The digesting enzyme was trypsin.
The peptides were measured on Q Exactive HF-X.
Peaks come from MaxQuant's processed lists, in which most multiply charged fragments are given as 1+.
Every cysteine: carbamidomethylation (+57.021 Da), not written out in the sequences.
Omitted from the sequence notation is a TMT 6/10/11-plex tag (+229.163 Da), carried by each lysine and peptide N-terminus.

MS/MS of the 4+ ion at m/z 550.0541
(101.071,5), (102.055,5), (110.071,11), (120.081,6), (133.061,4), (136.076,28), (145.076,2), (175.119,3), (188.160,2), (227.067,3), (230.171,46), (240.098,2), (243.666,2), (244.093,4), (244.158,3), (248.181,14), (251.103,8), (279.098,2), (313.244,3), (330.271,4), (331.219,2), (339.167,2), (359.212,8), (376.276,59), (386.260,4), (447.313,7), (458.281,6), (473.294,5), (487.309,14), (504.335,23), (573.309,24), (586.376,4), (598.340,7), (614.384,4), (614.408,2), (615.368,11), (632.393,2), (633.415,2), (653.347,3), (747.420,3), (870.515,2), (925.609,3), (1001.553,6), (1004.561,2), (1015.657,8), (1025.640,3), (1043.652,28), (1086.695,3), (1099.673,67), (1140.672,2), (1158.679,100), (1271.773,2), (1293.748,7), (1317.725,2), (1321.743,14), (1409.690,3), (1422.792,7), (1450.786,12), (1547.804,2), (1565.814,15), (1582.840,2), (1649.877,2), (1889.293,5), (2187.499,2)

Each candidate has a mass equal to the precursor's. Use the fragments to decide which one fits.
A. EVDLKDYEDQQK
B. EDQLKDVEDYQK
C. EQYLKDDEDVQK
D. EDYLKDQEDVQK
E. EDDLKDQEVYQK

Answer: A (EVDLKDYEDQQK).

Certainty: confident
Peaks accounted for: 1158.679 (b(6)), 376.276 (y(1)), 230.171 (intact tag), 1043.652 (b(5)), 136.076 (immonium Y), 573.309 (b(3)), 504.335 (y(2)), 1565.814 (b(9)), 1321.743 (b(7)), 487.309 (y(2)-NH3), 1450.786 (b(8)), 615.368 (y(3)-NH3), 251.103 (int. DY-CO), 359.212 (b(1)), 1015.657 (a(5)), 1422.792 (a(8)), 1293.748 (a(7)), 458.281 (b(2)), 102.055 (immonium E), 473.294 (int. KD), 101.071 (immonium Q), 586.376 (int. DLK), 244.093 (int. DQ), 614.384 (y(3)-H2O), 244.158 (y(2)-NH3(2+)), 1025.640 (b(5)-H2O), 747.420 (y(4)), 1140.672 (b(6)-H2O), 331.219 (a(1)), 1547.804 (b(9)-H2O), 279.098 (int. DY), 632.393 (y(3))